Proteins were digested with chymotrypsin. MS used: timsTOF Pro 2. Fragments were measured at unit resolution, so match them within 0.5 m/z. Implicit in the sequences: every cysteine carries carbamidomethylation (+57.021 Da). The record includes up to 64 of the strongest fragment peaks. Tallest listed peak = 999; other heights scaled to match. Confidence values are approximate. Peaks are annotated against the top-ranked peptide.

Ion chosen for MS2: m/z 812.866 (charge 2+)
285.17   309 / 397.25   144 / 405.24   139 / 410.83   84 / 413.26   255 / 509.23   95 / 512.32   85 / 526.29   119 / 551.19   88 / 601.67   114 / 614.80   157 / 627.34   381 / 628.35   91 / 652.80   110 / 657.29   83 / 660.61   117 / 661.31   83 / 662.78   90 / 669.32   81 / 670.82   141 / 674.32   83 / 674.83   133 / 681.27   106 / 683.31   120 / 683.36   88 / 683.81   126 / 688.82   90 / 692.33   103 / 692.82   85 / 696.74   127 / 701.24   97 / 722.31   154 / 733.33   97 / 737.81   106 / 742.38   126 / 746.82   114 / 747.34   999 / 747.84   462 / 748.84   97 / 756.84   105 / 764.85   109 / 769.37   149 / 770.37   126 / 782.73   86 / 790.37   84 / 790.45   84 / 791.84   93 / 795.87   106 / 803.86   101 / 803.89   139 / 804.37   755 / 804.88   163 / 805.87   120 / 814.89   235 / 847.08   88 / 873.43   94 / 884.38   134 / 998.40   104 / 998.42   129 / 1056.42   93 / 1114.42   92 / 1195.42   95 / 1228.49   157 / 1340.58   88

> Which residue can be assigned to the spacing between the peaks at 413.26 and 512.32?
Measured gap 99.06 versus residue mass 99.07: a match to valine (V).

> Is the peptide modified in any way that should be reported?
Negative.

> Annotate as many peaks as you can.
747.34 (b12++) | 627.34 (b5) | 285.17 (b2) | 413.26 (b3) | 1228.49 (b10) | 769.37 (y6) | 397.25 (y3) | 670.82 (y11++) | 803.89 (p-H2O++) | 884.38 (y7) | 998.42 (y8) | 526.29 (y4) | 509.23 (y4-NH3) | 628.35 (b5 isotope) | 1340.58 (y11) | 512.32 (b4)

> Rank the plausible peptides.
- HFKVDNDENEHQL - 99%

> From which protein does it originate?
Nucleophosmin (NPM1, P06748), residues 30 to 42.

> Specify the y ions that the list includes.
y3, y4, y6, y7, y8 and y11.

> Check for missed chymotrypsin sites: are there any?
Count: 1. Location: after F2.